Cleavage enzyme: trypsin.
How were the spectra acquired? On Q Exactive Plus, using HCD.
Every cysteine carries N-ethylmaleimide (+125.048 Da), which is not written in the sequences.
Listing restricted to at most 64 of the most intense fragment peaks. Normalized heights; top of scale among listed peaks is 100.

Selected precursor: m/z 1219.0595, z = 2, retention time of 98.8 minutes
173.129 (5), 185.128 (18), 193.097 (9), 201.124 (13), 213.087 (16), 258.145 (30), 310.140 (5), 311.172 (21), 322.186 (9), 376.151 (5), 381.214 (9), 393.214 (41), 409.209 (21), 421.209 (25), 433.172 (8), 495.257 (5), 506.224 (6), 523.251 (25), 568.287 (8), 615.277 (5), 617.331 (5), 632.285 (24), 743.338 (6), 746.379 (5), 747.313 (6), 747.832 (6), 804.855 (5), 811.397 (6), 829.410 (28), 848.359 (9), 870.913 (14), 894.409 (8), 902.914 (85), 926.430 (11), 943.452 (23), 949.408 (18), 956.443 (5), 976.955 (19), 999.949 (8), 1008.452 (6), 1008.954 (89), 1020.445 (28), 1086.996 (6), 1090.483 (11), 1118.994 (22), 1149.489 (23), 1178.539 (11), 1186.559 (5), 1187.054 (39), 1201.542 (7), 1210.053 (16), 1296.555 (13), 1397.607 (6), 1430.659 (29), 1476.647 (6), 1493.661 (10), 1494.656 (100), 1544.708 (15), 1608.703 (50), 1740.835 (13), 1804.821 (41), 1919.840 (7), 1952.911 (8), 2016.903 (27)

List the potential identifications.
  SLGYPDPVNPTFEATTDM[Oxidation]YHR[Label:13C(6)15N(4)] 99%

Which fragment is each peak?
  173.129 a2
  185.128 y1
  201.124 b2
  213.087 PD internal
  258.145 b3
  310.140 PDP internal
  311.172 PVN internal
  322.186 y2
  376.151 YPD internal
  393.214 a4
  409.209 PDPV internal
  421.209 b4
  433.172 GYPD internal
  523.251 PDPVN internal
  568.287 y4-CH4SO
  615.277 b6-H2O
  632.285 y4
  747.313 y5
  747.832 y12++
  804.855 y13++
  811.397 b8-H2O
  829.410 b8
  848.359 y6
  870.913 y15-CH4SO++
  894.409 y15-NH3++
  902.914 y15++
  926.430 b9-NH3
  943.452 b9
  949.408 y7
  956.443 y8-CH4SO
  976.955 y17-CH4SO++
  999.949 y17-H2O++
  1008.954 y17++
  1020.445 y8
  1086.996 y19-CH4SO++
  1090.483 y18++
  1118.994 y19++
  1149.489 y9
  1187.054 parent-CH4SO++
  1210.053 parent-H2O++
  1296.555 y10
  1397.607 y11
  1430.659 y12-CH4SO
  1476.647 y12-H2O
  1494.656 y12
  1544.708 y13-CH4SO
  1608.703 y13
  1804.821 y15
  1919.840 y16
  1952.911 y17-CH4SO
  2016.903 y17

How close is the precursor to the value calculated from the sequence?
Calculated m/z: 1219.0538; error: +4.6 ppm.